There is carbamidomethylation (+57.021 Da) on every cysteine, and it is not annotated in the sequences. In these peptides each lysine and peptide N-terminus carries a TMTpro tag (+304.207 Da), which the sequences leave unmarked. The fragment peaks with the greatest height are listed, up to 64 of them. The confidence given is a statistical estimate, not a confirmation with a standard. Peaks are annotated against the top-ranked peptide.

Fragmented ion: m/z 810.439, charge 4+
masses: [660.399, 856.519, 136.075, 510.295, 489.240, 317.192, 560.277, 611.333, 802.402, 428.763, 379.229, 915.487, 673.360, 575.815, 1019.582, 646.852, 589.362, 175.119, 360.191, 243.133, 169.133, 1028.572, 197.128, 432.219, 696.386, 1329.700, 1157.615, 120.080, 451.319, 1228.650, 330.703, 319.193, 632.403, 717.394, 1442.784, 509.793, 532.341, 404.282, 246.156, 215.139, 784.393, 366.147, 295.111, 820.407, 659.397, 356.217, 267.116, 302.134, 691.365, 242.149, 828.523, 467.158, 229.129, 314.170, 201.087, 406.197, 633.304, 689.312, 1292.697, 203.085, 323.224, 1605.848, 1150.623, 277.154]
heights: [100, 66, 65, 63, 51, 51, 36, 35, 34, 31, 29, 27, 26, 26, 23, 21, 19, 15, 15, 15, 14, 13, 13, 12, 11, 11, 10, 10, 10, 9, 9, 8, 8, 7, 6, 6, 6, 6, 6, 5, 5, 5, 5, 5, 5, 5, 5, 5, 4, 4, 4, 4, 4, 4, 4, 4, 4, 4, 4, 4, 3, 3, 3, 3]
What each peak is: 175.119 [y1], 246.156 [y2], 317.192 [y3], 432.219 [y4], 489.240 [y5], 560.277 [y6], 673.360 [y7], 802.402 [y8], 915.487 [y9], 1028.572 [y10], 1157.615 [y11], 1228.650 [y12], 1329.700 [y13], 1442.784 [y14], 1605.848 [y15], 404.282 [b1], 532.341 [b3], 589.362 [b4], 660.399 [b5], 856.519 [b7], 1019.582 [b8], 1150.623 [b9], 1292.697 [b11], 229.129 [y2-NH3], 784.393 [y8-H2O], 632.403 [a5], 828.523 [a7], 169.133 [internal PV-CO], 197.128 [internal PV], 201.087 [internal AE], 203.085 [internal MA], 215.139 [internal LT], 242.149 [internal AAV], 243.133 [internal LE], 267.116 [internal YM-CO], 277.154 [internal YL], 295.111 [internal YM], 302.134 [internal TAE], 314.170 [internal AEI], 356.217 [internal EIL], 360.191 [internal PVY], 366.147 [internal YMA], 406.197 [internal LEY], 633.304 [internal PVYMAA], 136.075 [imm. Y]
Match: VGAGAPVYMAAVLEYLTAEILELAGN(deam)AAR
Confidence: 99%
Molecular formula: C140[13C]7H237N33[15N]2O44S
Calculated mass: 3237.7280 Da
Explained intensity: 72%
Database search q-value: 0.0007
Precursor neutral mass: 3237.727 Da

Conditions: Taxon: Homo sapiens. Enzymatic digestion was performed using trypsin. Fragment spectra were generated by HCD and measured on Orbitrap Exploris 480.